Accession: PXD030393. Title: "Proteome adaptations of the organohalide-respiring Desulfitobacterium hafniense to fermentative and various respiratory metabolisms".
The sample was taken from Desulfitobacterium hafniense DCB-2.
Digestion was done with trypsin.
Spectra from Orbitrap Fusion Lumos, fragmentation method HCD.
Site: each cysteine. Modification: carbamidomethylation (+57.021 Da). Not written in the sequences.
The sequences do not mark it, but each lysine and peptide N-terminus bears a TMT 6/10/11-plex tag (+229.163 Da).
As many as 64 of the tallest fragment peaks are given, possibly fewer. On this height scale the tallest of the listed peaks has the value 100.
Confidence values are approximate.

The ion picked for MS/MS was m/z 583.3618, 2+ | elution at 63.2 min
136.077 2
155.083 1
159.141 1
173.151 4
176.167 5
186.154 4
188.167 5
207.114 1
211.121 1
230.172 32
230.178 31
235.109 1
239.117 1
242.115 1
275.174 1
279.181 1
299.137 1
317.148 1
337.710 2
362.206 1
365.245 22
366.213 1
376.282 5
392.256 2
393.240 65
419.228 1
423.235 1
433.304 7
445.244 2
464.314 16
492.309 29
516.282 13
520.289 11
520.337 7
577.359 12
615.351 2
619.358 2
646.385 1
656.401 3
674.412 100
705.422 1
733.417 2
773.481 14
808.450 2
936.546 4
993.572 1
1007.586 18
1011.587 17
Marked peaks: 376.28 (y1 +K), 433.30 (y2 +G), 520.34 (y3 +S), 577.36 (y4 +G), 674.41 (y5 +P), 337.71 (y5^2), 773.48 (y6 +V), 393.24 (b1 +Y), 492.31 (b2 +V), 646.39 (b4 +PG), 733.42 (b5 +S), 656.40 (y5-H2O), 365.25 (a1), 464.31 (a2), 705.42 (a5), 155.08 (int PG), 242.12 (int PGS), 299.14 (int PGSG), 136.08 (immonium Y), 230.17 (tag ion)
Rank 1: YVPGSGK, probability 90%
PTMs: only the fixed ones
Monoisotopic mass: 1164.6909 Da
Mass error: +15.6 ppm
Matched intensity: 70%
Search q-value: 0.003
Protein's organism: Desulfitobacterium hafniense
Neutral mass: 1164.709 Da
Cleavage: one end was not made by the enzyme
Order not shown by the fragments: none